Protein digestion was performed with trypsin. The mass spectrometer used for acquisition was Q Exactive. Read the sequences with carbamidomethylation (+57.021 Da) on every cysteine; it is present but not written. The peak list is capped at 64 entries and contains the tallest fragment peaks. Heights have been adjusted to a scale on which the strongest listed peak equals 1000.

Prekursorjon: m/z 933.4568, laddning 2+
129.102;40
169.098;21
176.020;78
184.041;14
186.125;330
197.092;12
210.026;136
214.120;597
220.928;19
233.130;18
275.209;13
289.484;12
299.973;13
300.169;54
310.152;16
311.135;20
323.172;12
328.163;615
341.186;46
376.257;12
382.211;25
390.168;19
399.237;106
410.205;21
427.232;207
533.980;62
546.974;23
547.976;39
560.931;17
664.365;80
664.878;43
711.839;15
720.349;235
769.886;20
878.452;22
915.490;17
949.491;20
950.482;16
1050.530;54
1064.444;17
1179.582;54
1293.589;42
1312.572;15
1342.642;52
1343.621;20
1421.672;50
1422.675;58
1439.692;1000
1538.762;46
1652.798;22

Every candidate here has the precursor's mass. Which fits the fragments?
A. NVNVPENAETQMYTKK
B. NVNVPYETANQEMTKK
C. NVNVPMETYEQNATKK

B
Matched b and y ions per candidate: 11 for A, 15 for B and 11 for C.

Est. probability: 0.99
Ion assignments: 275.209 [y2+], 376.257 [y3+], 878.452 [y7+], 949.491 [y8+], 1050.530 [y9+], 1179.582 [y10+], 1342.642 [y11+], 1439.692 [y12+], 720.349 [y12++], 1538.762 [y13+], 769.886 [y13++], 1652.798 [y14+], 214.120 [b2+], 328.163 [b3+], 427.232 [b4+], 129.102 [y1-H2O+], 1421.672 [y12-H2O+], 1422.675 [y12-NH3+], 711.839 [y12-NH3++], 197.092 [b2-NH3+], 310.152 [b3-H2O+], 311.135 [b3-NH3+], 410.205 [b4-NH3+], 186.125 [a2+], 300.169 [a3+], 399.237 [a4+], 390.168 [PYE internal]